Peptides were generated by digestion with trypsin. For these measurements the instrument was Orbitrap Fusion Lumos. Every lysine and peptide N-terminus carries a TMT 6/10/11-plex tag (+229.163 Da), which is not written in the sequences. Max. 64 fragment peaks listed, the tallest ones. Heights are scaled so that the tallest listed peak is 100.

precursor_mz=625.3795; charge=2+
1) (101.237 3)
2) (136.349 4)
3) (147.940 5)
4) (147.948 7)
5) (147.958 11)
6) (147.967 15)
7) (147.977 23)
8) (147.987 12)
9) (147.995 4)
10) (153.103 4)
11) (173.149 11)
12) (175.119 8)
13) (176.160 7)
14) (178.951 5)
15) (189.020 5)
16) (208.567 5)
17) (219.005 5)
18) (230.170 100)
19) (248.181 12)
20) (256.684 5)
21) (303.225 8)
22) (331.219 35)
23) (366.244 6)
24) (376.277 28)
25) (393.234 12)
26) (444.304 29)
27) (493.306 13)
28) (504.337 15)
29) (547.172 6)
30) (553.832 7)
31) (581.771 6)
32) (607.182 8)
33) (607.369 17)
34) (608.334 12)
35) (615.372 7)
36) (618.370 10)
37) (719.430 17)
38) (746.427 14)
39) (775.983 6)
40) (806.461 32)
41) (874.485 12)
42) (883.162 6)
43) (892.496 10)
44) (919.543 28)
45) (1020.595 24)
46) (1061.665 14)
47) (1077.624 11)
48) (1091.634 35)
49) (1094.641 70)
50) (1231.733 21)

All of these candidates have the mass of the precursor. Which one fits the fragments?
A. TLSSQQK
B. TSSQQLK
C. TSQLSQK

Option: A; peptide: TLSSQQK.

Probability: 99%
Interpreted peaks:
| m/z | ion |
|---|---|
| 230.17 | whole tag |
| 303.23 | a1+ |
| 331.22 | b1+ |
| 376.28 | y1+ |
| 444.30 | b2+ |
| 504.34 | y2+ |
| 615.37 | y3-NH3+ |
| 618.37 | b4+ |
| 719.43 | y4+ |
| 746.43 | b5+ |
| 806.46 | y5+ |
| 874.49 | b6+ |
| 919.54 | y6+ |